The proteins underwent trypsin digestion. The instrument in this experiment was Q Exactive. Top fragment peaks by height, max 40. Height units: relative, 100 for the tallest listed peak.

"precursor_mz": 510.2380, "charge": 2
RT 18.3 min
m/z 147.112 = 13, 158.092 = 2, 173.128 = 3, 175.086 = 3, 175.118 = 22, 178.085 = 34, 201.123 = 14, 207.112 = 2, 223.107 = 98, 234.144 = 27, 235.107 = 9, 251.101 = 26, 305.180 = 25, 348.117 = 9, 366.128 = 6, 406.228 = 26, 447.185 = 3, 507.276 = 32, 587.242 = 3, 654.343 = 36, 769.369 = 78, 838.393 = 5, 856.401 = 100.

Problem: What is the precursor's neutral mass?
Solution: It is 1018.461 Da, since (m/z − 1.00728) × 2 gives that value.

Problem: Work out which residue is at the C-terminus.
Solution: The residue is lysine (K).

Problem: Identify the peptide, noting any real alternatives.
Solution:
1) YSDFTTASK [99%]

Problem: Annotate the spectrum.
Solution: 147.112 = y(1) | 223.107 = a(2) | 234.144 = y(2) | 251.101 = b(2) | 305.180 = y(3) | 348.117 = b(3)-18 | 366.128 = b(3) | 406.228 = y(4) | 507.276 = y(5) | 654.343 = y(6) | 769.369 = y(7) | 838.393 = y(8)-18 | 856.401 = y(8)

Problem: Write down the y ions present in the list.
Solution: y1, y2, y3, y4, y5, y6, y7 and y8.

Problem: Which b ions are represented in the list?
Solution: b2 and b3.

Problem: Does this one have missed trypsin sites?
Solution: Missed sites: 0.